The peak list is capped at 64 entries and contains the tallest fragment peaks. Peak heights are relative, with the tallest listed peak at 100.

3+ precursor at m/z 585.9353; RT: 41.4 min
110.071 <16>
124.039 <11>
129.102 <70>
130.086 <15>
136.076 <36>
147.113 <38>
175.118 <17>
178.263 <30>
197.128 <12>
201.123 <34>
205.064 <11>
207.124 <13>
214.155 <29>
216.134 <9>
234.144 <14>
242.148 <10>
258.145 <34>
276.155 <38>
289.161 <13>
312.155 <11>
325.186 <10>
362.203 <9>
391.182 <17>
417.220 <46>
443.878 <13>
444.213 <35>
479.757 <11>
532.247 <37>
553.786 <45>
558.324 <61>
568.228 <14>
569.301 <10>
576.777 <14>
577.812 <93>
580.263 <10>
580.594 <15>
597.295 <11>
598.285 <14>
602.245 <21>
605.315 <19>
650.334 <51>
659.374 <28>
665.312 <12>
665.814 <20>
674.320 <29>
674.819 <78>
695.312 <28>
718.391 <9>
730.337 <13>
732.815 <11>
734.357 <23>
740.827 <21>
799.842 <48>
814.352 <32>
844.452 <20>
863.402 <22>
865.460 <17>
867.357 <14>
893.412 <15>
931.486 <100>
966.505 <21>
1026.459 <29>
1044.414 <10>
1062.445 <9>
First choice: KDENDKYEETIDEK
ID confidence: secure
Chemical formula: C73H114N18O32
Calculated mass: 1754.7847 Da
Precursor mass error: -0.3 ppm
Protein: Tricalbin-1 (TCB1, Q12466)
Position in protein: 750-763
Order not shown by the fragments: D2-D5, T10-I11
Annotation:
y1 +K 147.113
y2 +E 276.155
y3 +D 391.182
y5 +TI 605.315
y6 +E 734.357
y7 +E 863.402
y8 +Y 1026.459
y13 2+ 814.352
b5 602.245
b6 +K 730.337
b12 2+ 740.827
y1-H2O 129.102
y1-NH3 130.086
y2-H2O 258.145
a2 216.134
precursor-NH3 3+ 580.263
Y immonium 136.076
precursor-NH3 3+ iso1 580.594
Probable second peptide in the scan: KHGFMSSNGDYDGANR [z=3] - y1 175.118, y2 289.161, y4 417.220, y5 532.247, y6 695.312, y8 867.357

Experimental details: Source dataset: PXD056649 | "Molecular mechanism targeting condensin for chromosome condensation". The sample analysed here came from Saccharomyces cerevisiae. Sample conditions: material: recombinant full-length Sgo1 with condensin holo-complex; treatment: BS3 crosslinking; extract: gel band, GluC then trypsin digest. Digestion protease: trypsin. Acquisition was done on Orbitrap Fusion Lumos.